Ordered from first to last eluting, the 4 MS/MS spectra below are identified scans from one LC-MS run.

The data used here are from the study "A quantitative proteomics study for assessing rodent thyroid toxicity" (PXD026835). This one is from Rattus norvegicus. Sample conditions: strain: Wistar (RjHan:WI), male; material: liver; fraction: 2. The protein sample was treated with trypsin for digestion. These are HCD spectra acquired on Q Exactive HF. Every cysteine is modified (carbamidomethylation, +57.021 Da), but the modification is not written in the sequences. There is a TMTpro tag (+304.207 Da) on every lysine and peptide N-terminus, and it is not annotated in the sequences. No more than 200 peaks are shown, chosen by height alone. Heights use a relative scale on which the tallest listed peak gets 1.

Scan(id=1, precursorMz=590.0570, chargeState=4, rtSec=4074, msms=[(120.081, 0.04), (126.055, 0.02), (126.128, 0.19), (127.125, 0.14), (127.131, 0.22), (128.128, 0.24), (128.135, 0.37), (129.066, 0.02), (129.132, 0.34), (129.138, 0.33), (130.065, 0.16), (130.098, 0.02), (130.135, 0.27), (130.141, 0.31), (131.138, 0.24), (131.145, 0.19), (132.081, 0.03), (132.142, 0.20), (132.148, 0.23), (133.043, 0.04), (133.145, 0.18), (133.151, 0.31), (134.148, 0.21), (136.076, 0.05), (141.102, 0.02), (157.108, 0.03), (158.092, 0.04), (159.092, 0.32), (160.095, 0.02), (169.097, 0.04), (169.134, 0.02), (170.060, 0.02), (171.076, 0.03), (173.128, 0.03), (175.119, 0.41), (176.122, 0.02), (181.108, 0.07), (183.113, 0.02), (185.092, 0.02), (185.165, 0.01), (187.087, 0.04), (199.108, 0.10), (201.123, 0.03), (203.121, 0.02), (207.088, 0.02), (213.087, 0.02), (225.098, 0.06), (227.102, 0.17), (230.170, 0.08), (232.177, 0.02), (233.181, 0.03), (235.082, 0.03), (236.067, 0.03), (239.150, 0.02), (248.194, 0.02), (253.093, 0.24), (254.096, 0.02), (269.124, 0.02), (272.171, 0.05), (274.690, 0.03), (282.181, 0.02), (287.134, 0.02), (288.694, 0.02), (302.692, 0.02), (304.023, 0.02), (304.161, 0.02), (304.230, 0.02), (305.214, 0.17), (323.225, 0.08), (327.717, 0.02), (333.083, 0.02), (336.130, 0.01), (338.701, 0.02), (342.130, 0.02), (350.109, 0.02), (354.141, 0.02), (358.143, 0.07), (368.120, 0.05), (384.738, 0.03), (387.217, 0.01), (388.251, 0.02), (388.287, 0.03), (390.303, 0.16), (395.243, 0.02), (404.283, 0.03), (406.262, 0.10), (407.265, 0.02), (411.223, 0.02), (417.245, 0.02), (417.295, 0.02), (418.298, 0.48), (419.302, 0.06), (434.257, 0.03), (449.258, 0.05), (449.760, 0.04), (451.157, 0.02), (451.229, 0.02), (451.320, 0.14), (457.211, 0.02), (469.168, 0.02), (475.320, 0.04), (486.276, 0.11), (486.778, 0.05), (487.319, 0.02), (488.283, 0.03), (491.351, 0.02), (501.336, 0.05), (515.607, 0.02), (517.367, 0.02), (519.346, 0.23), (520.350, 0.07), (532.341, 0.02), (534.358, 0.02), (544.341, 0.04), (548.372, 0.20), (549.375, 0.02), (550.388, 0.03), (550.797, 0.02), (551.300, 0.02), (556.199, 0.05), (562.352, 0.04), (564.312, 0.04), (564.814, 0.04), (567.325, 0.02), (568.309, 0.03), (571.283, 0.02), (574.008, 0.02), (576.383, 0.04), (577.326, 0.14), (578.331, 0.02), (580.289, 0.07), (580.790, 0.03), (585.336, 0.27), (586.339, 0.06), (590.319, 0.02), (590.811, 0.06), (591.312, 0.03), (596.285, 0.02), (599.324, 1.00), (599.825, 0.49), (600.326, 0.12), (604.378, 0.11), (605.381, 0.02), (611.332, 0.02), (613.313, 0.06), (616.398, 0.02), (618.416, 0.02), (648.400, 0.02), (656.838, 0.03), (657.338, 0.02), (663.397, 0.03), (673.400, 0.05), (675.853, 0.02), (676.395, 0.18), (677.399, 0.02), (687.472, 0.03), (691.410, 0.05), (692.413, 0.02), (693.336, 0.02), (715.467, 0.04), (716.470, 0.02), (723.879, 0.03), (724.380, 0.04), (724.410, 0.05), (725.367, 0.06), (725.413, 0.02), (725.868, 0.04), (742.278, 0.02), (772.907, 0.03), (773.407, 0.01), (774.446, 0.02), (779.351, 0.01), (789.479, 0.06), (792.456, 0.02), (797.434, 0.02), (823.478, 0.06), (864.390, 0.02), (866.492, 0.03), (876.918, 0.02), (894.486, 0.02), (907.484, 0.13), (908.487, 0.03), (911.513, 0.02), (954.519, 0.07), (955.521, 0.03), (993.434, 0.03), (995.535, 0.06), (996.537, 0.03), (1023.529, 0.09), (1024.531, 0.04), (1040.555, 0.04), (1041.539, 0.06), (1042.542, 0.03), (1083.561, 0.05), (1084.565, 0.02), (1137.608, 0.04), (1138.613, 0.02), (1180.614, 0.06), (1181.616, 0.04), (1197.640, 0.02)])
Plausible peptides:
* LWSTDHDPEMVRPALER as its M+1 isotope | confident
Modifications: only the fixed ones | Formula: C97[13C]7H163N27[15N]2O31S | Intensity explained: 71% | Species: Rattus norvegicus | Residues whose order the peaks leave open: M10-R12
Fragment ions:
* 126.13 = reporter
* 127.13 = reporter
* 127.13 = reporter
* 128.13 = reporter
* 128.14 = reporter
* 129.13 = reporter
* 129.14 = reporter
* 130.14 = reporter
* 130.14 = reporter
* 131.14 = reporter
* 131.15 = reporter
* 132.14 = reporter
* 132.15 = reporter
* 133.15 = reporter
* 133.15 = reporter
* 134.15 = reporter
* 141.10 = PA-CO internal
* 157.11 = y(1)-H2O
* 158.09 = y(1)-NH3
* 159.09 = immonium W
* 160.10 = immonium W isotope
* 169.10 = PA internal
* 175.12 = y(1)
* 176.12 = y(1) isotope
* 185.09 = DP-CO internal
* 199.11 = PE-CO internal
* 213.09 = DP internal
* 225.10 = DH-CO internal
* 227.10 = PE internal
* 253.09 = DH internal
* 254.10 = DH internal isotope
* 282.18 = PAL internal
* 287.13 = y(2)-NH3
* 304.16 = y(2)
* 305.21 = whole tag
* 336.13 = TDH-H2O internal
* 342.13 = DPE internal
* 354.14 = TDH internal
* 358.14 = PEM internal
* 368.12 = DHD internal
* 387.22 = MVR internal
* 390.30 = a(1)
* 411.22 = PALE internal
* 417.25 = y(3)
* 418.30 = b(1)
* 419.30 = b(1) isotope
* 457.21 = PEMV internal
* 469.17 = TDHD internal
* 486.28 = y(8) 2+
* 486.78 = y(8) 2+ isotope
* 488.28 = y(4)
* 550.80 = y(9) 2+
* 551.30 = y(9) 2+ isotope
* 567.33 = y(5)-H2O
* 568.31 = y(5)-NH3
* 571.28 = b(7)-H2O 2+
* 576.38 = a(2)
* 580.29 = b(7) 2+
* 580.79 = b(7) 2+ isotope
* 585.34 = y(5)
* 586.34 = y(5) isotope
* 599.32 = y(10) 2+
* 599.83 = y(10) 2+ isotope
* 600.33 = y(10) 2+ 2nd isotope
* 604.38 = b(2)
* 605.38 = b(2) isotope
* 613.31 = PEMVR internal
* 656.84 = y(11) 2+
* 657.34 = y(11) 2+ isotope
* 673.40 = b(3)-H2O
* 691.41 = b(3)
* 692.41 = b(3) isotope
* 693.34 = b(9) 2+
* 724.41 = y(6)-NH3
* 725.37 = y(12) 2+
* 725.41 = y(6)-NH3 isotope
* 725.87 = y(12) 2+ isotope
* 774.45 = b(4)-H2O
* 792.46 = b(4)
* 823.48 = y(7)-NH3
* 876.92 = y(15) 2+
* 907.48 = b(5)
* 908.49 = b(5) isotope
* 954.52 = y(8)-NH3
* 955.52 = y(8)-NH3 isotope
* 1083.56 = y(9)-NH3
* 1084.57 = y(9)-NH3 isotope
* 1180.61 = y(10)-NH3
* 1181.62 = y(10)-NH3 isotope
* 1197.64 = y(10)

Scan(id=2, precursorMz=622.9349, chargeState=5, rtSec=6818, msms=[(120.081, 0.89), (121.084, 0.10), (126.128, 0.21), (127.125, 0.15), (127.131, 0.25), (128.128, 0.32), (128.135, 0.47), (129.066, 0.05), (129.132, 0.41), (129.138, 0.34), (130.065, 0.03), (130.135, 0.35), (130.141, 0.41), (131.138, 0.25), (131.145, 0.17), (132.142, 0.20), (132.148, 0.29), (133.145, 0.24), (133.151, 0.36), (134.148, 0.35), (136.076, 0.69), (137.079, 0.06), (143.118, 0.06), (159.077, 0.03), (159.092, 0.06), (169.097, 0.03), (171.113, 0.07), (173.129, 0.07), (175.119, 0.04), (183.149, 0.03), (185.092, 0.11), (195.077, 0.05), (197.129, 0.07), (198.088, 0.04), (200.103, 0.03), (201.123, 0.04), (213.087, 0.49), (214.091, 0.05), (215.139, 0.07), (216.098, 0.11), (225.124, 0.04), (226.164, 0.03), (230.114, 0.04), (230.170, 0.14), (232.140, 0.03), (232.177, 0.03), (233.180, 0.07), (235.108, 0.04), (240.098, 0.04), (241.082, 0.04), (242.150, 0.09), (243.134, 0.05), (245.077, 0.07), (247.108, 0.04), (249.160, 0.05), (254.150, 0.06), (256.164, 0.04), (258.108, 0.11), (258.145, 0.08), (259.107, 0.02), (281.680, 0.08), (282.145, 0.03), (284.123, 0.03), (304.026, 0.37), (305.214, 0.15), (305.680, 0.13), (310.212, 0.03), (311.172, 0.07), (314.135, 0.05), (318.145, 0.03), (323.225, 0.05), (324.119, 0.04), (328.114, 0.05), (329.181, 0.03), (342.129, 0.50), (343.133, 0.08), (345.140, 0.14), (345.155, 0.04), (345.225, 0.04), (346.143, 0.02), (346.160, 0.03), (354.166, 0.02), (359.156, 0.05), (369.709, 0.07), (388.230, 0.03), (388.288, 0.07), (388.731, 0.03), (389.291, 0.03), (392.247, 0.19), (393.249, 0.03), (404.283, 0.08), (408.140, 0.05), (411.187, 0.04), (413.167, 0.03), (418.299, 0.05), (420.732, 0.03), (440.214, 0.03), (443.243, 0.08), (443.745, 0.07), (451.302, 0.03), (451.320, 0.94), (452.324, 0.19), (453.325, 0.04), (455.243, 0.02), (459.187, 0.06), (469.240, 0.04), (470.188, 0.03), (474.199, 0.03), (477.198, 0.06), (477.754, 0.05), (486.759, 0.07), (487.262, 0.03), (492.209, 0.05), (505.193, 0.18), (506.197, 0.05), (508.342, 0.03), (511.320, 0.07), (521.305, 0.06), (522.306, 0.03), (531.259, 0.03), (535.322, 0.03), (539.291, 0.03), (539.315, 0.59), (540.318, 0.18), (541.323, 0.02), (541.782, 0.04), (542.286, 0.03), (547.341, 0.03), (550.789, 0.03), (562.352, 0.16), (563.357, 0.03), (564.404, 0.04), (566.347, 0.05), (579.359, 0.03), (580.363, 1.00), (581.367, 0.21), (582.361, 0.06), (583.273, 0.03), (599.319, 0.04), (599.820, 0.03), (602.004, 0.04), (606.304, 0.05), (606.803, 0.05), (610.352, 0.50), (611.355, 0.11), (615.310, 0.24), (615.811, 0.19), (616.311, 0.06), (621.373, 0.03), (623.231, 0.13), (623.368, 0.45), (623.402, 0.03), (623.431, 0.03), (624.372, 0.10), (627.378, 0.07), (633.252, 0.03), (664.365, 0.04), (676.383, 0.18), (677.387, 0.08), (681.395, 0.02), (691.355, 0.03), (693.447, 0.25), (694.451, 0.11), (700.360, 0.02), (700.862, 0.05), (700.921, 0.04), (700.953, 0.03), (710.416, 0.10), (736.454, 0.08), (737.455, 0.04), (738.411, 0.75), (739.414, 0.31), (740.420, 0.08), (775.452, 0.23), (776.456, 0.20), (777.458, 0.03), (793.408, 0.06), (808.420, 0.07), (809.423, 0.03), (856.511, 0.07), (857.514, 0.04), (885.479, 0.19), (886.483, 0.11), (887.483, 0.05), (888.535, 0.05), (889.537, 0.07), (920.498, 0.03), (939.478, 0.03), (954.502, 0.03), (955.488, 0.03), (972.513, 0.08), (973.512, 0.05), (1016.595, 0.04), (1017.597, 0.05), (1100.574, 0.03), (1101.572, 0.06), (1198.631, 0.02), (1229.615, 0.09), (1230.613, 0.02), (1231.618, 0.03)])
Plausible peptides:
* SFAQFSQEIGLASLGAPDEYIEK as its M+2 isotope | confident
Modifications: only the fixed ones | Formula: C129[13C]14H220N28[15N]4O44 | Intensity explained: 73% | Species: Rattus norvegicus | Residues whose order the peaks leave open: I9-A16, D18-E19
Fragment ions:
* 120.08 = immonium F
* 121.08 = immonium F isotope
* 126.13 = reporter
* 127.13 = reporter
* 127.13 = reporter
* 128.13 = reporter
* 128.14 = reporter
* 129.07 = GA internal
* 129.13 = reporter
* 129.14 = reporter
* 130.14 = reporter
* 130.14 = reporter
* 131.14 = reporter
* 131.15 = reporter
* 132.14 = reporter
* 132.15 = reporter
* 133.15 = reporter
* 133.15 = reporter
* 134.15 = reporter
* 136.08 = immonium Y
* 137.08 = immonium Y isotope
* 143.12 = IG-CO internal
* 159.08 = AS internal
* 169.10 = AP internal
* 171.11 = IG internal
* 173.13 = SL-CO internal
* 185.09 = PD-CO internal
* 198.09 = SQ-H2O internal
* 200.10 = AQ internal
* 201.12 = SL internal
* 213.09 = PD internal
* 214.09 = PD internal isotope
* 215.14 = EI-CO internal
* 216.10 = SQ internal
* 225.12 = EI-H2O internal
* 226.16 = y(1) 2+
* 230.11 = QE-CO internal
* 235.11 = FS internal
* 240.10 = QE-H2O internal
* 242.15 = GLA internal
* 243.13 = EI internal
* 245.08 = DE internal
* 258.11 = QE internal
* 258.15 = SLG internal
* 281.68 = y(2)-H2O 2+
* 284.12 = APD internal
* 305.21 = whole tag
* 324.12 = PDE-H2O internal
* 329.18 = GLAS internal
* 342.13 = PDE internal
* 343.13 = PDE internal isotope
* 345.14 = SQE internal
* 346.14 = SQE internal isotope
* 392.25 = b(1)
* 393.25 = b(1) isotope
* 408.14 = DEY internal
* 413.17 = APDE internal
* 451.32 = y(1)
* 452.32 = y(1) isotope
* 453.33 = y(1) 2nd isotope
* 492.21 = FSQE internal
* 505.19 = PDEY internal
* 506.20 = PDEY internal isotope
* 511.32 = a(2)
* 521.31 = b(2)-H2O
* 522.31 = b(2)-H2O isotope
* 539.32 = b(2)
* 540.32 = b(2) isotope
* 541.32 = b(2) 2nd isotope
* 550.79 = y(6) 2+
* 562.35 = y(2)-H2O
* 563.36 = y(2)-H2O isotope
* 580.36 = y(2)
* 581.37 = y(2) isotope
* 582.36 = a(3)
* 599.32 = y(7) 2+
* 599.82 = y(7) 2+ isotope
* 610.35 = b(3)
* 611.36 = b(3) isotope
* 693.45 = y(3)
* 694.45 = y(3) isotope
* 710.42 = a(4)
* 738.41 = b(4)
* 739.41 = b(4) isotope
* 740.42 = b(4) 2nd isotope
* 856.51 = y(4)
* 857.51 = y(4) isotope
* 885.48 = b(5)
* 886.48 = b(5) isotope
* 887.48 = b(5) 2nd isotope
* 954.50 = b(6)-H2O
* 955.49 = b(6)-NH3
* 972.51 = b(6)
* 973.51 = b(6) isotope
* 1100.57 = b(7)
* 1101.57 = b(7) isotope
* 1229.62 = b(8)
* 1230.61 = b(8) isotope
* 1231.62 = b(8) 2nd isotope

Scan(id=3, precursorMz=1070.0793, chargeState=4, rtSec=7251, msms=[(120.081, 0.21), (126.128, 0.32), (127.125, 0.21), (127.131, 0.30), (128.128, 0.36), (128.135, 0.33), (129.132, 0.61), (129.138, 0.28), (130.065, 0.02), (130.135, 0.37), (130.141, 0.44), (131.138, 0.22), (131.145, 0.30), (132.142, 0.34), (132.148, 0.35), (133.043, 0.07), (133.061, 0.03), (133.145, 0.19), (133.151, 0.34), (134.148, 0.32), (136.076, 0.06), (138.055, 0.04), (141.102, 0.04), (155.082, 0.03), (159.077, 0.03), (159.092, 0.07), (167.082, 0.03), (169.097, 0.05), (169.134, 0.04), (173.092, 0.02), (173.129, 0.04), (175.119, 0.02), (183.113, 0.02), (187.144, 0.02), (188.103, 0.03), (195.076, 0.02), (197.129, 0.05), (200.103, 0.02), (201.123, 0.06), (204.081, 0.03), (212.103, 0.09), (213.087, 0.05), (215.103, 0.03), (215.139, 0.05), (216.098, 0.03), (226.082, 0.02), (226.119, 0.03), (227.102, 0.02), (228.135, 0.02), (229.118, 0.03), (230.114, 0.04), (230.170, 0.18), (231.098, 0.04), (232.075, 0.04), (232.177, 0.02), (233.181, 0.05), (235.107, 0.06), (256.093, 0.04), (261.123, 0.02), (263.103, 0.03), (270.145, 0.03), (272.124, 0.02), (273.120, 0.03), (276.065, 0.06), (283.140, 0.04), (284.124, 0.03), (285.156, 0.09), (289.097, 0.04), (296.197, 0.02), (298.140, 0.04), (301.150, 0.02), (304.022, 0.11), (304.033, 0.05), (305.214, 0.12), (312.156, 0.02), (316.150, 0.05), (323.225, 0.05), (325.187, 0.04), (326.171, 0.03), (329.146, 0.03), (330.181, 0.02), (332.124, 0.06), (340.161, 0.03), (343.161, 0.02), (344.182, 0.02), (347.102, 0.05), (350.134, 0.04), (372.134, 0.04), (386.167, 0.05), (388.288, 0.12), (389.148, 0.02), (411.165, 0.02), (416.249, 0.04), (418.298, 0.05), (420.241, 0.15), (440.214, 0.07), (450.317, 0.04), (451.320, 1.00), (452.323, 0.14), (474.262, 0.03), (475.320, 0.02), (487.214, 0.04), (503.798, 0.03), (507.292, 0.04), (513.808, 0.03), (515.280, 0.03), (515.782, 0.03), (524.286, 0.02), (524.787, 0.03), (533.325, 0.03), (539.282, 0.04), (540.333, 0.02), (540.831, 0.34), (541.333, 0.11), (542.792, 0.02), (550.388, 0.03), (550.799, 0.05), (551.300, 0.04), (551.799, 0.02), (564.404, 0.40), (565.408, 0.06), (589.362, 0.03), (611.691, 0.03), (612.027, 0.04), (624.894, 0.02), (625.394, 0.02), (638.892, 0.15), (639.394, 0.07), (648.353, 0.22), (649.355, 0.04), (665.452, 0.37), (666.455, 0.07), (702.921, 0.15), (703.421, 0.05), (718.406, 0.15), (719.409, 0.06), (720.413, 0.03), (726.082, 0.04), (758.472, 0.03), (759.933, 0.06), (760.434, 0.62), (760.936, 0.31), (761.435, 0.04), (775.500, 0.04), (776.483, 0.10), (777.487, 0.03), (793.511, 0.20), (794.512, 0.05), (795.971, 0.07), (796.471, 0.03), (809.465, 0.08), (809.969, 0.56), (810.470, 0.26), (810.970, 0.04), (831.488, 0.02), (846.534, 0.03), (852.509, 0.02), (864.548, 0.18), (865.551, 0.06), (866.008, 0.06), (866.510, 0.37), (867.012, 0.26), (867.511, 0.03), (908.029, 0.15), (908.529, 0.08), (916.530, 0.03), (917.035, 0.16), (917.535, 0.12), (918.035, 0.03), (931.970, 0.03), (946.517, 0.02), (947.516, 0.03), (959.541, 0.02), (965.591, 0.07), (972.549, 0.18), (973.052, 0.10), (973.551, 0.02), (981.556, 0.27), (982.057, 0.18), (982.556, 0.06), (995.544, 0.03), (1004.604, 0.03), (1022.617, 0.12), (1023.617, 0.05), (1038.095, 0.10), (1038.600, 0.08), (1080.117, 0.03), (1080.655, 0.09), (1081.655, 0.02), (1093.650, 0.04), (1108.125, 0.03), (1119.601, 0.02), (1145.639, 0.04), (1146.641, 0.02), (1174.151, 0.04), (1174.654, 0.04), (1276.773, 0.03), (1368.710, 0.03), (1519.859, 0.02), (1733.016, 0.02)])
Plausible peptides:
* DLDKPVQDVITELTGGGVDFSLDCAGTAQTLK as its M+1 isotope | confident
Modifications: only the fixed ones | Formula: C168[13C]21H310N40[15N]6O62S | Intensity explained: 84% | Species: Rattus norvegicus | Residues whose order the peaks leave open: T14-G16, V18-L22, D23-C24
Fragment ions:
* 120.08 = immonium F
* 126.13 = reporter
* 127.13 = reporter
* 127.13 = reporter
* 128.13 = reporter
* 128.14 = reporter
* 129.13 = reporter
* 129.14 = reporter
* 130.14 = reporter
* 130.14 = reporter
* 131.14 = reporter
* 131.15 = reporter
* 132.14 = reporter
* 132.15 = reporter
* 133.04 = immonium C(cam)
* 133.15 = reporter
* 133.15 = reporter
* 134.15 = reporter
* 155.08 = TA-H2O internal
* 159.08 = TG internal
* 169.13 = PV-CO internal
* 173.09 = TA internal
* 173.13 = SL-CO internal
* 183.11 = SL-H2O internal
* 187.14 = IT-CO internal
* 197.13 = PV internal
* 200.10 = AQ internal
* 201.12 = SL internal
* 204.08 = CA-CO internal
* 212.10 = QT-H2O internal
* 213.09 = TE-H2O internal
* 215.10 = DV internal
* 215.14 = IT internal
* 216.10 = TGG internal
* 228.14 = VQ internal
* 229.12 = LD internal
* 230.11 = QT internal
* 231.10 = TE internal
* 232.08 = CA internal
* 235.11 = FS internal
* 263.10 = DF internal
* 272.12 = GVD internal
* 273.12 = TGGG internal
* 276.07 = DC internal
* 283.14 = TAQ-H2O internal
* 289.10 = CAG internal
* 298.14 = SLD-H2O internal
* 301.15 = TAQ internal
* 305.21 = whole tag
* 316.15 = SLD internal
* 325.19 = PVQ internal
* 326.17 = ITE-H2O internal
* 329.15 = GGVD internal
* 332.12 = DFS-H2O internal
* 343.16 = VQD internal
* 344.18 = ITE internal
* 347.10 = DCA internal
* 350.13 = DFS internal
* 389.15 = LDC internal
* 420.24 = b(1)
* 440.21 = PVQD internal
* 451.32 = y(1)
* 452.32 = y(1) isotope
* 533.33 = b(2)
* 539.28 = PVQDV internal
* 540.83 = b(4) 2+
* 541.33 = b(4) 2+ isotope
* 564.40 = y(2)
* 565.41 = y(2) isotope
* 589.36 = b(5) 2+
* 638.89 = b(6) 2+
* 639.39 = b(6) 2+ isotope
* 648.35 = b(3)
* 649.36 = b(3) isotope
* 665.45 = y(3)
* 666.46 = y(3) isotope
* 702.92 = b(7) 2+
* 703.42 = b(7) 2+ isotope
* 758.47 = LDKP internal
* 760.43 = b(8) 2+
* 760.94 = b(8) 2+ isotope
* 761.44 = b(8) 2+ 2nd isotope
* 775.50 = y(4)-H2O
* 776.48 = y(4)-NH3
* 777.49 = y(4)-NH3 isotope
* 793.51 = y(4)
* 794.51 = y(4) isotope
* 809.97 = b(9) 2+
* 810.47 = b(9) 2+ isotope
* 810.97 = b(9) 2+ 2nd isotope
* 846.53 = y(5)-H2O
* 864.55 = y(5)
* 865.55 = y(5) isotope
* 866.51 = b(10) 2+
* 867.01 = b(10) 2+ isotope
* 867.51 = b(10) 2+ 2nd isotope
* 908.03 = b(11)-H2O 2+
* 908.53 = b(11)-H2O 2+ isotope
* 917.04 = b(11) 2+
* 917.54 = b(11) 2+ isotope
* 918.04 = b(11) 2+ 2nd isotope
* 965.59 = y(6)
* 972.55 = b(12)-H2O 2+
* 973.05 = b(12)-H2O 2+ isotope
* 973.55 = b(12)-H2O 2+ 2nd isotope
* 981.56 = b(12) 2+
* 982.06 = b(12) 2+ isotope
* 982.56 = b(12) 2+ 2nd isotope
* 1004.60 = y(7)-H2O
* 1022.62 = y(7)
* 1023.62 = y(7) isotope
* 1038.10 = b(13) 2+
* 1038.60 = b(13) 2+ isotope
* 1080.12 = b(14)-NH3 2+
* 1080.66 = b(4)
* 1081.66 = b(4) isotope
* 1093.65 = y(8)
* 1108.13 = b(15)-H2O 2+
* 1145.64 = b(16) 2+
* 1174.15 = b(17) 2+
* 1174.65 = b(17) 2+ isotope
* 1276.77 = b(6)
* 1368.71 = y(10)
* 1519.86 = b(8)

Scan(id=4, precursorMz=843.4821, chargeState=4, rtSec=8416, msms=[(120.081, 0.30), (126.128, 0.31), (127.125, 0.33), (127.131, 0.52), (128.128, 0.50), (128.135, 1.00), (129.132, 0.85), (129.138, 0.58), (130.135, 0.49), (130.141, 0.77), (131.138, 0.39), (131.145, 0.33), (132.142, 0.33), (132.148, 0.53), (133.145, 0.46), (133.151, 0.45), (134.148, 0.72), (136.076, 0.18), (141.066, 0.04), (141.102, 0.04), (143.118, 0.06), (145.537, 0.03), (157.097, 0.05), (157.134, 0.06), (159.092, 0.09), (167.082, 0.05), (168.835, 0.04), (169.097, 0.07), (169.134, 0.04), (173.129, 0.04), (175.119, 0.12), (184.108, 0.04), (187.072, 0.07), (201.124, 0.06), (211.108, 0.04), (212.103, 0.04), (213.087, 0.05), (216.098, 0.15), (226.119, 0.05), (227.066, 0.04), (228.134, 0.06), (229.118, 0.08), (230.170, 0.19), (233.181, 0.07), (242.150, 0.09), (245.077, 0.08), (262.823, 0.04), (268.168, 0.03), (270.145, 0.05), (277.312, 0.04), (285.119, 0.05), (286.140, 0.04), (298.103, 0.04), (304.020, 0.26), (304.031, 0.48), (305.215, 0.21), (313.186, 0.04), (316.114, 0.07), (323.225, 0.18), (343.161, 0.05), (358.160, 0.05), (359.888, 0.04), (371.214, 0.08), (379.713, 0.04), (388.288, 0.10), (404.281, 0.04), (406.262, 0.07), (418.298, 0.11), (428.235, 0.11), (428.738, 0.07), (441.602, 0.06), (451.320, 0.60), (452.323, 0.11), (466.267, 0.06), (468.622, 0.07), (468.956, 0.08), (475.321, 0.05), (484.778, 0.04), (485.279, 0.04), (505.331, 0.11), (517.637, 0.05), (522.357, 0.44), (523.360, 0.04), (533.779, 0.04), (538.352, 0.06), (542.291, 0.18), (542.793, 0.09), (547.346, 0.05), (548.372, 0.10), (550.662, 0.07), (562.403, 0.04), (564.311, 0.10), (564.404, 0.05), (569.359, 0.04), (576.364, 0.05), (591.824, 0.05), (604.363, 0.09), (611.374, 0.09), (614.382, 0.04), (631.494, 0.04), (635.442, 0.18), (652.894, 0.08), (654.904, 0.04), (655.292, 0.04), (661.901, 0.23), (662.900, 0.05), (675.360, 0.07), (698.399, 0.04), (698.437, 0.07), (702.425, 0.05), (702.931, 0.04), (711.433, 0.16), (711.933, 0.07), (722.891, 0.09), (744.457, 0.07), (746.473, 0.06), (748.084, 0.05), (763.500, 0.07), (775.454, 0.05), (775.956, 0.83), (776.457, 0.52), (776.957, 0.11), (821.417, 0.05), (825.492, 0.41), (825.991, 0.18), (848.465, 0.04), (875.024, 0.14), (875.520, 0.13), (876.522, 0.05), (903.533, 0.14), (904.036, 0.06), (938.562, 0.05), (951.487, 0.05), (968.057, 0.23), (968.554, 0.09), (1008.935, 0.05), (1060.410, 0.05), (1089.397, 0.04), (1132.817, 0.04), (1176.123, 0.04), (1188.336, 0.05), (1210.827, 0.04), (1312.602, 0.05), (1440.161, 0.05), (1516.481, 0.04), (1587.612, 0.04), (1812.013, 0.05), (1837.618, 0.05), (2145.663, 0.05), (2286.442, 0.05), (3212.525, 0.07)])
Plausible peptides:
* LKNEGATVEVVGEMLDEAIQLAK as its M+1 isotope | confident
Modifications: only the fixed ones | Formula: C130[13C]21H256N30[15N]6O46S | Intensity explained: 67% | Species: Rattus norvegicus | Residues whose order the peaks leave open: K2-E4, G5-A6, L15-I19
Fragment ions:
* 126.13 = reporter
* 127.13 = reporter
* 127.13 = reporter
* 128.13 = reporter
* 128.14 = reporter
* 129.13 = reporter
* 129.14 = reporter
* 130.14 = reporter
* 130.14 = reporter
* 131.14 = reporter
* 131.15 = reporter
* 132.14 = reporter
* 132.15 = reporter
* 133.15 = reporter
* 133.15 = reporter
* 134.15 = reporter
* 286.14 = VGE internal
* 298.10 = DEA-H2O internal
* 305.22 = whole tag
* 313.19 = AIQ internal
* 316.11 = DEA internal
* 358.16 = LDE internal
* 418.30 = b(1)
* 451.32 = y(1)
* 452.32 = y(1) isotope
* 505.33 = y(2)-NH3
* 522.36 = y(2)
* 523.36 = y(2) isotope
* 547.35 = b(4) 2+
* 611.37 = b(6) 2+
* 635.44 = y(3)
* 652.89 = y(9) 2+
* 661.90 = b(7) 2+
* 702.43 = b(8)-H2O 2+
* 702.93 = b(8)-H2O 2+ isotope
* 711.43 = b(8) 2+
* 711.93 = b(8) 2+ isotope
* 746.47 = y(4)-NH3
* 763.50 = y(4)
* 775.96 = b(9) 2+
* 776.46 = b(9) 2+ isotope
* 776.96 = b(9) 2+ 2nd isotope
* 825.49 = b(10) 2+
* 825.99 = b(10) 2+ isotope
* 875.02 = b(11) 2+
* 875.52 = b(11) 2+ isotope
* 903.53 = b(12) 2+
* 904.04 = b(12) 2+ isotope
* 968.06 = b(13) 2+
* 968.55 = b(13) 2+ isotope